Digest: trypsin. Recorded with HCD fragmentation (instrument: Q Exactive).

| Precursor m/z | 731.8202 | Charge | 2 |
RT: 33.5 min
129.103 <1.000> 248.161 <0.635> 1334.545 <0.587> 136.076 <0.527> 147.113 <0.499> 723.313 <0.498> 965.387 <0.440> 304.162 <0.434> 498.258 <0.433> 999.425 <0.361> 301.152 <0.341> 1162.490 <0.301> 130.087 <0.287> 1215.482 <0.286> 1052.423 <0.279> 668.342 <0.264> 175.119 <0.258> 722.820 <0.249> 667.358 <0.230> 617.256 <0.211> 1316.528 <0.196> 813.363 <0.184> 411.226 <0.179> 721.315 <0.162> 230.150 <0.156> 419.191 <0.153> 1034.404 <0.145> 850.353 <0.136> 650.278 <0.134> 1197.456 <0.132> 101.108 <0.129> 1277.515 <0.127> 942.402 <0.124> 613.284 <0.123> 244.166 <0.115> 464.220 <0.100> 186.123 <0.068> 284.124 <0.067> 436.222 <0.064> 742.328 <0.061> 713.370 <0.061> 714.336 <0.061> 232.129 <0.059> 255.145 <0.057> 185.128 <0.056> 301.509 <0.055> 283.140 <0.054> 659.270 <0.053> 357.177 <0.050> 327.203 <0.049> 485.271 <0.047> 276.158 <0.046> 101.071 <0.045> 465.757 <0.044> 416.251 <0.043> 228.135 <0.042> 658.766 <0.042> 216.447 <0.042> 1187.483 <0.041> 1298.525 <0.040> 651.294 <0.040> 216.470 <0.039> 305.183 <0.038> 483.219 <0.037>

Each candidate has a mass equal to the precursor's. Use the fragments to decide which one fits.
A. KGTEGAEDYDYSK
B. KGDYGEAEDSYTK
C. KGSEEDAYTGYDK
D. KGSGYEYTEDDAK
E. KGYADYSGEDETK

Option B: KGDYGEAEDSYTK. Matched b and y ions per candidate: 6 for A, 23 for B, 6 for C, 6 for D and 8 for E.

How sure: 0.99
Fragment ions: y1-H2O at 129.10 | y2 at 248.16 | y12 at 1334.55 | immonium Y at 136.08 | y1 at 147.11 | precursor-NH3++ at 723.31 | b9 at 965.39 | y4 at 498.26 | y9 at 999.43 | b3 at 301.15 | y10 at 1162.49 | y1-NH3 at 130.09 | b11 at 1215.48 | b10 at 1052.42 | precursor-H2O++ at 722.82 | b12 at 1316.53 | y7 at 813.36 | y3 at 411.23 | b7 at 721.32 | y2-H2O at 230.15 | b10-H2O at 1034.40 | b8 at 850.35 | b6 at 650.28 | b11-H2O at 1197.46 | a1 at 101.11 | y11 at 1277.52 | y8 at 942.40 | y5 at 613.28 | b4 at 464.22 | b2 at 186.12 | b3-NH3 at 284.12 | a4 at 436.22 | y6 at 742.33 | b3-H2O at 283.14 | y12-NH3++ at 659.27 | b12++ at 658.77 | a11 at 1187.48 | b12-H2O at 1298.53